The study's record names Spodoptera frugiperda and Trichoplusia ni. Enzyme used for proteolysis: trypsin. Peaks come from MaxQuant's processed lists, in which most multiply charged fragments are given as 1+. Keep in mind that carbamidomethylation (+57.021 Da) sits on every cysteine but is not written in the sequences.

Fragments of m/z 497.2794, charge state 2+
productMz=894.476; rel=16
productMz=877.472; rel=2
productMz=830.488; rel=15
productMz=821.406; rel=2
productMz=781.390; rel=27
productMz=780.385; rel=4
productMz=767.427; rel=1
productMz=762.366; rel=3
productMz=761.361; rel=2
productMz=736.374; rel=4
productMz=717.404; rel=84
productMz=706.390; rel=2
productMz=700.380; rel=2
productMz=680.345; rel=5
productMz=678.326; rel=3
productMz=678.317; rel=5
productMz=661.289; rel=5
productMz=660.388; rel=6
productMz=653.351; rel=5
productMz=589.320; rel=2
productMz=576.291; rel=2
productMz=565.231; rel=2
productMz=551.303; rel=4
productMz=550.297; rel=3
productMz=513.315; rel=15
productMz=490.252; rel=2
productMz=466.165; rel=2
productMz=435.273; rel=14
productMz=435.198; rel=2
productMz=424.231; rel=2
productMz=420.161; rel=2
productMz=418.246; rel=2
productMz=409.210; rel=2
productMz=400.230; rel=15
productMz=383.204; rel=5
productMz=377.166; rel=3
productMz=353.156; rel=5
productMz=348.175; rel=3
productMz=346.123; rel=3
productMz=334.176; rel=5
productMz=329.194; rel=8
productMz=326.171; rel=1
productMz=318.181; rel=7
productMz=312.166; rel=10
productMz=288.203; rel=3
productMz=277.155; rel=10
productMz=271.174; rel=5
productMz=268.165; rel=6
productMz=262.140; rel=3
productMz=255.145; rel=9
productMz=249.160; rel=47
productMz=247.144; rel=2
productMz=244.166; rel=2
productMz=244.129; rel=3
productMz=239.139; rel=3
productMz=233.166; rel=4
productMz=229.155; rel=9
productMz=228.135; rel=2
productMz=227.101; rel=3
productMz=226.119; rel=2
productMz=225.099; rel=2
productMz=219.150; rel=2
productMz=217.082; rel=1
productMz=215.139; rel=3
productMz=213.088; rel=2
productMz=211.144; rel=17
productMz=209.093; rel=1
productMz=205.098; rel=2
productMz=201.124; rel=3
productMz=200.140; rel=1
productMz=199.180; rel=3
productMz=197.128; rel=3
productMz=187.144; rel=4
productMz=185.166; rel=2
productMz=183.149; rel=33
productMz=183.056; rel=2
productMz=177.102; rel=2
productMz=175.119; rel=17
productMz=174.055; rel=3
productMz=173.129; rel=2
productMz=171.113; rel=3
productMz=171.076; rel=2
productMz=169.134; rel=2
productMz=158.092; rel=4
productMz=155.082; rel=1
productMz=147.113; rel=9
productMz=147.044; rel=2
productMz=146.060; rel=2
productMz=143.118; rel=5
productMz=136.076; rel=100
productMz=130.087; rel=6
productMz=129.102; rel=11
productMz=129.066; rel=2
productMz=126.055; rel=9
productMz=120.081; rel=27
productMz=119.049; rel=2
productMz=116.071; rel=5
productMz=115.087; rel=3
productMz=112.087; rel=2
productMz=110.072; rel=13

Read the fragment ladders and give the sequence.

Precursor (2+) at m/z 497.2794: neutral mass 992.544 Da.

y ladder from the C-terminus, baseline water + proton = 19.018:
y1 175.119: +156.101 = R
y3 329.194: +154.075 = a gap that could be G + P
y4 400.230: +71.036 = A
y5 513.315: +113.085 = L/I
y6 660.388: +147.073 = F
y7 717.404: +57.016 = G
y8 830.488: +113.084 = L/I
Subtract the last y ion from the whole peptide (MH+): 163.06 = Y

b series | from N-terminus | start H+ (1.007):
b2 277.155: +276.148 = a gap that could be L/I + Y
b3 334.176: +57.021 = G

These singly charged ions give only part of the sequence: YLGFLA(154.075 Da)R. Read L as L or I.

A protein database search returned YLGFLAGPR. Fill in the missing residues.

GP accounts for the 154.075 gap (calc. 154.074).
Calculated mass 992.544 Da; observed 992.544 Da.

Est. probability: 0.99
Fragment ions: 136.08 immonium Y; 717.40 y7+; 249.16 a2+; 120.08 immonium F; 175.12 y1+; 513.32 y5+; 830.49 y8+; 400.23 y4+; 277.16 b2+; 312.17 y3-NH3+; 255.15 y2-NH3+; 329.19 y3+; 318.18 internal LGF; 660.39 y6+; 383.20 y4-NH3+; 334.18 b3+; 143.12 internal LG-CO; 158.09 y1-NH3+; 171.11 internal LG; 700.38 y7-NH3+; 177.10 internal GF-CO; 129.07 internal AG; 226.12 internal AGP; 205.10 internal GF; 112.09 immonium R-NH3; 155.08 internal GP